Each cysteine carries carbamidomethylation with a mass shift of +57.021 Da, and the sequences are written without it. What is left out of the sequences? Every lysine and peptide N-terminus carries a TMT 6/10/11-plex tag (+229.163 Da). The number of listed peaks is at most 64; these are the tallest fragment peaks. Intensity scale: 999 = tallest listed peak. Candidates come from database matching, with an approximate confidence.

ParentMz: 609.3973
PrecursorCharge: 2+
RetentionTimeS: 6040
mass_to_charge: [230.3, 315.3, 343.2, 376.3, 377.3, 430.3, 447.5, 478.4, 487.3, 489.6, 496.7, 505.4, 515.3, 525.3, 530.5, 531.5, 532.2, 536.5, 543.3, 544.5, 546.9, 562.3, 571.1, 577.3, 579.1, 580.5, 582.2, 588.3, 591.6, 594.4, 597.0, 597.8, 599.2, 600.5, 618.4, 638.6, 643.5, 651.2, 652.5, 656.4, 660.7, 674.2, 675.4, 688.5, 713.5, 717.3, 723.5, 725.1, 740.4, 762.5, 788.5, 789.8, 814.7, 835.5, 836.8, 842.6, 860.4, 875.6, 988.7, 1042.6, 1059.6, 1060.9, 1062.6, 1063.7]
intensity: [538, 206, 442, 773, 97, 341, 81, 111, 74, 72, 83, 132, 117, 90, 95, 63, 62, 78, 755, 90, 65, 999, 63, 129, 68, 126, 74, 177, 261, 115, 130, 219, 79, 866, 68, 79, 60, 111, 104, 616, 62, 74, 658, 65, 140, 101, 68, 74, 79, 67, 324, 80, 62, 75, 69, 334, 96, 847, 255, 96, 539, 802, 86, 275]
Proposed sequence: LSLIGEK, low; LSILGEK, low
Mass alone cannot separate the I and L versions.
Neutral mass: 1216.780 Da
Peak assignments under the best match: 562.3 is y3+; 600.5 is p-H2O++; 875.6 is y6+; 376.3 is y1+; 543.3 is b3+; 675.4 is y4+; 656.4 is b4+; 343.2 is b1+; 430.3 is b2+; 842.6 is b6+; 788.5 is y5+; 315.3 is a1+; 713.5 is b5+; 505.4 is y2+; 515.3 is a3+; 377.3 is y1+ 13C; 544.5 is b3+ 13C; 525.3 is b3-H2O+; 487.3 is y2-H2O+

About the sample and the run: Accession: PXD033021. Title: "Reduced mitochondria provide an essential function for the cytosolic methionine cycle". This sample is of Paratrimastix pyriformis origin. Experimental condition: material: cells; tmt channels: differential centrifugation subcellular fractions (LOPIT). Enzyme used for proteolysis: trypsin. MS instrument: Orbitrap Fusion | fragmentation: CID. The fragment scans are low resolution (about ±0.5 m/z).